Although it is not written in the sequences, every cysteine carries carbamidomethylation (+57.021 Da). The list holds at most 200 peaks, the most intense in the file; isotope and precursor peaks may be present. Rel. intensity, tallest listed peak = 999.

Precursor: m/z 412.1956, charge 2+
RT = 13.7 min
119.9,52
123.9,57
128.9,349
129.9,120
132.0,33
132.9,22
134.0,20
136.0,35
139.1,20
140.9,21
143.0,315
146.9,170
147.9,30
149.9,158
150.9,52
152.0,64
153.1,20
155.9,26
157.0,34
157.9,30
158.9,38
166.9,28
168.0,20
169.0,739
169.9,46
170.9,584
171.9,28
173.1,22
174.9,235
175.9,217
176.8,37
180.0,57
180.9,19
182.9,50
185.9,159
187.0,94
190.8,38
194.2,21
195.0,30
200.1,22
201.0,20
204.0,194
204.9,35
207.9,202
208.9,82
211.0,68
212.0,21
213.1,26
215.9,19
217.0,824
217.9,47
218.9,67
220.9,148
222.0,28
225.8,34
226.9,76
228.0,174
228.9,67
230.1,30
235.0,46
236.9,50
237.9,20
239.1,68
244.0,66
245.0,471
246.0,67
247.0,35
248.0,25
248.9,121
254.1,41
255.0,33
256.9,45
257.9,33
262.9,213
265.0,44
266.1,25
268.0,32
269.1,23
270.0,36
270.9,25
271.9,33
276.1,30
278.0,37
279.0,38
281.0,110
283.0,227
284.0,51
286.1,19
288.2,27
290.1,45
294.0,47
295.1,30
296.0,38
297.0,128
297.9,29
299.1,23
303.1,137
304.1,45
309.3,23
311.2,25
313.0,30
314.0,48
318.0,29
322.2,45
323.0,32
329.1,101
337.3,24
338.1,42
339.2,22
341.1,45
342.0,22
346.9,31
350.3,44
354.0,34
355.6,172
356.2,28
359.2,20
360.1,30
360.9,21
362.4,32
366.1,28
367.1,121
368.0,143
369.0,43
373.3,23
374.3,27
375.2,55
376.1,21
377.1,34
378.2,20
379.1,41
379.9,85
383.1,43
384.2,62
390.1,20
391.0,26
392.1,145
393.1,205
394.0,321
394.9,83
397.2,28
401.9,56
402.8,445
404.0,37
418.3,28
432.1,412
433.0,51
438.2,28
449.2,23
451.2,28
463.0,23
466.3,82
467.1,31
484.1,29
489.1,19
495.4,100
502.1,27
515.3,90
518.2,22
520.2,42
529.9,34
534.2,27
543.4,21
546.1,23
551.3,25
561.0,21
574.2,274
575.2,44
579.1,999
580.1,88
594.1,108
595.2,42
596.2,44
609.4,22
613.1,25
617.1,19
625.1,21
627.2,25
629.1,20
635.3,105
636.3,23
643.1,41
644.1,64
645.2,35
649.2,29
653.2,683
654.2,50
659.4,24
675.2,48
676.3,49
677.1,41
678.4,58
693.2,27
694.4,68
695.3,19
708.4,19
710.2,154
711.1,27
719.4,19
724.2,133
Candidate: IMM(ox)GAER (confidence 0.98)
Elemental formula: C32H58N10O11S2
Monoisotopic mass: 822.3728 Da
Precursor mass error: +4.7 ppm
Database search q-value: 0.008
Source protein: ATP-dependent zinc metalloprotease FtsH (ftsH, Q8X9L0)
Location: 392-398
Order taken from the database: G4-E6
Fragment assignments: y1 at 174.9, y4 at 432.1, y5 at 579.1, y6 at 710.2, y6++ at 355.6, b2 at 245.0, b3 at 392.1, b6 at 649.2, a2 at 217.0, prec-H2O++ at 402.8, y4 isotope at 433.0, y5 isotope at 580.1, y6 isotope at 711.1

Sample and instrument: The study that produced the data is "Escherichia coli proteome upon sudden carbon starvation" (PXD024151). Derived from Escherichia coli. Conditions of this sample: material: cells. Proteolytic enzyme: trypsin. For these measurements the instrument was LTQ Orbitrap Elite and fragmentation was done by CID. MS2 resolution: low (0.5 m/z tolerance).